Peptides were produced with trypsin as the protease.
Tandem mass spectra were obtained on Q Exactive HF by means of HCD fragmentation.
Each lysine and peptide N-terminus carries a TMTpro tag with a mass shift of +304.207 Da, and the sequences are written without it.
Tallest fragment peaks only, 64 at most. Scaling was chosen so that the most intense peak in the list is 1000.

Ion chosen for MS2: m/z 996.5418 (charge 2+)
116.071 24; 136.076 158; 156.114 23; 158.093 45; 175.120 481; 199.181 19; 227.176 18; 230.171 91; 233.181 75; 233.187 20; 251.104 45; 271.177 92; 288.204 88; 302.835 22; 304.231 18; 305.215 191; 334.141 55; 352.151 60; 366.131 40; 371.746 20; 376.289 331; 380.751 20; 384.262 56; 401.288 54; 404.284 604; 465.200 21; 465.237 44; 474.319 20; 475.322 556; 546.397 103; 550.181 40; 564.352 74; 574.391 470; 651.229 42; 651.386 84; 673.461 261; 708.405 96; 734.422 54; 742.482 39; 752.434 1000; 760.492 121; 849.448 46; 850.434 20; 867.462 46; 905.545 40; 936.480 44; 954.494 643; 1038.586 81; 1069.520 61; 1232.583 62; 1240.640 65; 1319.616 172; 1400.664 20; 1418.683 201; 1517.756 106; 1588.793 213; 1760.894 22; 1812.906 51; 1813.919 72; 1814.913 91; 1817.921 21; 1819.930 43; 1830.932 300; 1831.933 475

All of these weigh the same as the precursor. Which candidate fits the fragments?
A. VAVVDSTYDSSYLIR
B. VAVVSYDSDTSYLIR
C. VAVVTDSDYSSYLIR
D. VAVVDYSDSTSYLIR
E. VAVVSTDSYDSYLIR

Candidate B, VAVVSYDSDTSYLIR. How many b and y ions match? 14 for A, 21 for B, 14 for C, 18 for D and 17 for E.

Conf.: 99%
Labelled peaks:
mz,ion
136.08,imm. Y
158.09,y1-NH3
175.12,y1
199.18,internal LI-CO
227.18,internal LI
251.10,internal SY
271.18,y2-NH3
288.20,y2
305.22,intact tag
334.14,internal TSY-H2O
352.15,internal TSY
366.13,internal SYD
376.29,a1
384.26,y3-NH3
401.29,y3
404.28,b1
465.20,internal VSYD
465.24,internal TSYL
475.32,b2
546.40,a3
564.35,y4
574.39,b3
651.39,y5
673.46,b4
734.42,y6-H2O
742.48,b5-H2O
752.43,y6
760.49,b5
849.45,y7-H2O
850.43,y7-NH3
867.46,y7
905.55,b6-H2O
936.48,y8-H2O
954.49,y8
1038.59,b7
1069.52,y9
1232.58,y10
1240.64,b9
1319.62,y11
1400.66,y12-H2O
1418.68,y12
1517.76,y13
1588.79,y14